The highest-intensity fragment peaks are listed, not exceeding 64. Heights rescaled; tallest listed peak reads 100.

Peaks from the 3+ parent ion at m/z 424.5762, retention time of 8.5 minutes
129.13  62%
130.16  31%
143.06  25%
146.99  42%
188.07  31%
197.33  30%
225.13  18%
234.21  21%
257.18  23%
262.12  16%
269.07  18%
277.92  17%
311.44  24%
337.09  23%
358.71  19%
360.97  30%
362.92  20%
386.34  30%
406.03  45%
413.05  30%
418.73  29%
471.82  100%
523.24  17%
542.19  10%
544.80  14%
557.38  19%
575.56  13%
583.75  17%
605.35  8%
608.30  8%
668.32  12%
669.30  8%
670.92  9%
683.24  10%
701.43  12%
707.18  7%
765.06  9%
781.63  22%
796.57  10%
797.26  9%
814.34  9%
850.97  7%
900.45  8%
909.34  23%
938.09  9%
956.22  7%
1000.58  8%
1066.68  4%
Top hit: KVTHGCVVSTIK (very strong)
Modified residues: none
Theoretical neutral mass: 1270.7067 Da
Precursor mass error: +0.0 ppm
Peaks accounted for:
129.13: y1-H2O
146.99: y1
262.12: b5++
360.97: y3
362.92: b7++
413.05: b8++
418.73: precursor-H2O+++
471.82: y9++
523.24: b5
608.30: b6-H2O
707.18: b7-H2O

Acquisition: The sample was taken from Xenopus laevis. Recorded for this sample: material: egg extract; extract: biotinylated H3.3 N-terminal tail peptide pull-down, streptavidin beads. Digest: trypsin. Mass spectrometer Orbitrap Fusion, fragmentation HCD. The fragment scans are low resolution (about ±0.5 m/z).